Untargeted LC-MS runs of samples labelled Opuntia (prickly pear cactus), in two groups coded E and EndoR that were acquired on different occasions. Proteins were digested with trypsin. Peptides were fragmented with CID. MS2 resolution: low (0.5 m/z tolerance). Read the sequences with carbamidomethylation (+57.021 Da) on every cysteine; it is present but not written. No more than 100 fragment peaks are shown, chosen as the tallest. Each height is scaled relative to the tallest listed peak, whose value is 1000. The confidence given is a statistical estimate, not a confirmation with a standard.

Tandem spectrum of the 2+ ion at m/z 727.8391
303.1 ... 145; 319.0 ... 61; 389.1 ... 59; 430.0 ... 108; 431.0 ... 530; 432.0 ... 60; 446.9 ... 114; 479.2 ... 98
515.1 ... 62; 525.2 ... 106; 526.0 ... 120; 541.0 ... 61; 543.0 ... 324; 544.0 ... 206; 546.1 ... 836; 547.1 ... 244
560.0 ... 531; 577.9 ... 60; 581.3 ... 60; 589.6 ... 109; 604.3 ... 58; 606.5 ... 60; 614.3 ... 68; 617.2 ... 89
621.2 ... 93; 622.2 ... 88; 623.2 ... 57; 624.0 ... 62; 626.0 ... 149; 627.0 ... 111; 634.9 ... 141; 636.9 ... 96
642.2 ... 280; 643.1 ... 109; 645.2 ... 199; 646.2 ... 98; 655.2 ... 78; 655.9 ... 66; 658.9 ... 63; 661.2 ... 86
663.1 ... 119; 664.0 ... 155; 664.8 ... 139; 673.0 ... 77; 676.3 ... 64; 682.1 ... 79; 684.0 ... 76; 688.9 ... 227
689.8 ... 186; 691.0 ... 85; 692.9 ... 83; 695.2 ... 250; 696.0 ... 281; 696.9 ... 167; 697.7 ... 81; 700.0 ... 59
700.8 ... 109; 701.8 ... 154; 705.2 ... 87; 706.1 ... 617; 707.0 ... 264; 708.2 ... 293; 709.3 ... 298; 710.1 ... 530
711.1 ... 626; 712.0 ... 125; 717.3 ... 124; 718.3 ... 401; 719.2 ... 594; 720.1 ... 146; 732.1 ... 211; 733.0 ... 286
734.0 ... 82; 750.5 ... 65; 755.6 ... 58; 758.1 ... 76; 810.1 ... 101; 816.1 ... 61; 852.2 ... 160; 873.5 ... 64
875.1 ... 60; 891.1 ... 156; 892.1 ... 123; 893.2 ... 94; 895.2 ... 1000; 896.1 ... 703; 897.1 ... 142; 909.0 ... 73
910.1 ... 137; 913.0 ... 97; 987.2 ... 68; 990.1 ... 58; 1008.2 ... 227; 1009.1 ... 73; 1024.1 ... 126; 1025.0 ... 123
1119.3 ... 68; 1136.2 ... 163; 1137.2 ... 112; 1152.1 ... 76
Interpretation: GNM(ox)QLYSVDQQR
Estimated probability: 99%
Modifications: oxidation on M3 | Share of listed intensity explained: 39% | Backbone bonds with an ion: 8 of 11 | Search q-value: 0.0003 | Observed mass: 1453.664 Da | Order not shown by the fragments: G1-N2, Q10-R12
Fragment ions: y3 +QQR at 431.0, y4 +D at 546.1, y5 +V at 645.2, y6 +S at 732.1, y7 +Y at 895.2, y8 +L at 1008.2, y10^2 +M(ox)Q at 642.2, b3 +GNM(ox) at 319.0, b4 +Q at 446.9, b5 +L at 560.0, b7 +YS at 810.1, y9-NH3 at 1119.3, b4-NH3 at 430.0, b5-NH3 at 543.0, b6-H2O at 705.2, b6-NH3 at 706.1, y3 iso1 at 432.0, y4 iso1 at 547.1, y5 iso1 at 646.2, b6-NH3 iso1 at 707.0, y7 iso1 at 896.1, y8 iso1 at 1009.1